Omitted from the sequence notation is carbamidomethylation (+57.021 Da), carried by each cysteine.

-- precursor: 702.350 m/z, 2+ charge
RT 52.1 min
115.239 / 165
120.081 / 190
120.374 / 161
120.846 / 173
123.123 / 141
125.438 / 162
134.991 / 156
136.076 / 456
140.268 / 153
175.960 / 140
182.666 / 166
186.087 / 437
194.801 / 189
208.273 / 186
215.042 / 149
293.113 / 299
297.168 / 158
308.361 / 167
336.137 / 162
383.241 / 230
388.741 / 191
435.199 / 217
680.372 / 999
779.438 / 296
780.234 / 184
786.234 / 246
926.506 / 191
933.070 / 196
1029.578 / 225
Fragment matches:
120.081,imm(F)
136.076,imm(Y)
186.087,b2
293.113,int. YE
383.241,y3
435.199,int. PEAH
680.372,y6
779.438,y7
926.506,y8
Possible sequences:
* ANYEFVPEAHVK (90%)
Formula: C65H94N16O19
Explained intensity: 49%
Bond coverage: 5 of 11
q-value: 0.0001
Protein's organism: Sparus aurata
Neutral mass: 1402.685 Da
Order not fixed by the main ion series: A1-N2, Y3-E4, P7-A9, H10-K12

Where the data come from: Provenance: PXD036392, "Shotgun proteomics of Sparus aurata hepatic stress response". The sample was sourced from Sparus aurata. Experimental condition: material: liver; trial: overcrowding; time: 54 days. Proteins were subjected to digestion with trypsin. Acquired on Q Exactive.